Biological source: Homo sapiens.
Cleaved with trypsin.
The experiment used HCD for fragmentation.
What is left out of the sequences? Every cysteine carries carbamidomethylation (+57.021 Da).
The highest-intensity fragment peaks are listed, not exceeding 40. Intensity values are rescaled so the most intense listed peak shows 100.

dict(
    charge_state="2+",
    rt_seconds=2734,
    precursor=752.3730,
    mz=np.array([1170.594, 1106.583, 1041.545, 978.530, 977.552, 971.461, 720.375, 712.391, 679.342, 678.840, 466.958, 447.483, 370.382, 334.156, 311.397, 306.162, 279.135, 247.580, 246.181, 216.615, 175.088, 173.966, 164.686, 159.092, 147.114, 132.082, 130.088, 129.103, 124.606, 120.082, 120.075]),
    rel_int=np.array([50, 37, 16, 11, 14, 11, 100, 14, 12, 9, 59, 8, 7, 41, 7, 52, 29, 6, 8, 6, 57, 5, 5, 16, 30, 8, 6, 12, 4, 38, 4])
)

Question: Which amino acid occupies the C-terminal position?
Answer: Lysine, symbol K.

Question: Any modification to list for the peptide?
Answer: Yes. What should be reported: oxidation on M9.

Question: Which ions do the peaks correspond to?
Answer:
120.08	immonium F
129.10	y1-H2O
130.09	y1-NH3
147.11	y1
159.09	immonium W
246.18	y2
306.16	a2
334.16	b2
678.84	y10++
679.34	y10++ iso1
712.39	y5
720.38	precursor-CH4SO++
977.55	y8-CH4SO
1041.55	y8
1170.59	y9

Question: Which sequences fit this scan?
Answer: FWETLDRYM(+15.99)VK, probability 99%

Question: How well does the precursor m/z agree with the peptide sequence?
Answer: Error +5.8 ppm vs. calculated m/z 752.3687.

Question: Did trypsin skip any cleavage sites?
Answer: 1, after R7.

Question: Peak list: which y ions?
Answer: y1, y2, y5, y8, y9 and y10.

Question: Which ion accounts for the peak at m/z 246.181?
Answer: What appears at m/z 246.181 is y2, namely the last 2 residues (VK), charge 1+.